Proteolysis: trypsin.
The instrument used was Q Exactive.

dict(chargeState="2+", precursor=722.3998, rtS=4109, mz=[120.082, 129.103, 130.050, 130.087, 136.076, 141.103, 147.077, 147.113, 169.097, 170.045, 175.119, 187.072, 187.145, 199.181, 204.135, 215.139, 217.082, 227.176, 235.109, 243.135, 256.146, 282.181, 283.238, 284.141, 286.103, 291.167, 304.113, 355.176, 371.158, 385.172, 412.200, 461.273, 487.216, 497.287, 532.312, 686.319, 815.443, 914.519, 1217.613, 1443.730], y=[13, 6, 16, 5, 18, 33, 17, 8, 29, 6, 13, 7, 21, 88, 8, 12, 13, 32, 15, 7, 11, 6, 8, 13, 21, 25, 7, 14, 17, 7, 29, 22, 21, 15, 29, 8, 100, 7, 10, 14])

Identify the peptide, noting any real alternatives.
LITDSVPWAGISGK
Probability: 99%

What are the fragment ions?
y1-H2O	129.103
y1-NH3	130.087
y1	147.113
int(IT-CO)	187.145
a2	199.181
y2	204.135
int(IT)	215.139
int(TD)	217.082
b2	227.176
int(PW-CO)	256.146
int(PW)	284.141
int(TDS-H2O)	286.103
y3	291.167
int(TDS)	304.113
int(PWA)	355.176
int(PWAG)	412.200
y5	461.273
y6	532.312
y8	815.443
y9	914.519
y12	1217.613

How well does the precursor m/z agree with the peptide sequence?
The calculated m/z comes out at 722.3957, for an error of +5.6 ppm.

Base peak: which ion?
m/z 815.443 is labelled y8, which refers to the last 8 residues (PWAGISGK), charge 1+.